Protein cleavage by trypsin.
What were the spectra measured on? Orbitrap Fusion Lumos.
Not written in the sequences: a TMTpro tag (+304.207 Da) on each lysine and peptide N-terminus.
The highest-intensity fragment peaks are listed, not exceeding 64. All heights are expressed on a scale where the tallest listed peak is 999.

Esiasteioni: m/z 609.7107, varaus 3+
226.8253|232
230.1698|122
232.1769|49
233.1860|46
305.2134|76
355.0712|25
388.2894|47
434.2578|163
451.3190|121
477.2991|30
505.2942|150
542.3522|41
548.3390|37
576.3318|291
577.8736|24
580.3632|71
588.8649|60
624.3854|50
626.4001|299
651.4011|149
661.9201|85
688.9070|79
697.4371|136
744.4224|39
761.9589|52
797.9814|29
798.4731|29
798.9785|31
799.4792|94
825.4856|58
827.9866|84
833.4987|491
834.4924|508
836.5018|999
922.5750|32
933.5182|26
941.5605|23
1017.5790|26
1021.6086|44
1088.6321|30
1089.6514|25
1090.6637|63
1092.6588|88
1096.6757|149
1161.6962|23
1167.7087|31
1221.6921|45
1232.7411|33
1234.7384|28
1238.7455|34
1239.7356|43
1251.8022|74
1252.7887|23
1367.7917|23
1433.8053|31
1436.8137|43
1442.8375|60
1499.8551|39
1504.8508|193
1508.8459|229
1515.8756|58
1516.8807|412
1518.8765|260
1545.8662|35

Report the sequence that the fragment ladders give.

The precursor, m/z 609.7107 with charge state 3+, has neutral mass 1826.110 Da.

y-ion ladder, read starting at the C-terminus, from H2O plus a proton (19.018):
y1 451.3190: +432.3012 = K(+304.21)
y2 580.3632: +129.0442 = E
y3 651.4011: +71.0379 = A
y? 1251.8022: +600.4011 = a gap, left open
Gap between the last y ion and the whole peptide (MH+): 575.32 = possibly D + R, after taking off the terminal +304.21

Starting from a proton (1.007), the b series reads from the N-terminus:
b1 434.2578: +433.2505 = E with the terminal +304.21
b2 505.2942: +71.0364 = A
b3 576.3318: +71.0376 = A
b5 744.4224: +168.0906 = possibly A + P

Joining the ladders at b 744.4224 and y 651.4011: 432.30 = K(+304.21)

Reading, N- to C-terminus: EAA<168.0906>KAEK (unresolved stretches are given as masses).

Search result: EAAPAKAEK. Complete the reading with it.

- PA: calculated 168.090, observed 168.0906
The whole peptide comes to 1826.108 Da, against 1826.110 measured.

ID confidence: 99%
Peaks accounted for:
* 451.3190 = y1
* 580.3632 = y2
* 651.4011 = y3
* 542.3522 = y4++
* 577.8736 = y5++
* 1251.8022 = y6
* 626.4001 = y6++
* 661.9201 = y7++
* 697.4371 = y8++
* 434.2578 = b1
* 505.2942 = b2
* 576.3318 = b3
* 744.4224 = b5
* 588.8649 = b6++
* 624.3854 = b7++
* 688.9070 = b8++
* 477.2991 = a2
* 548.3390 = a3
* 305.2134 = whole tag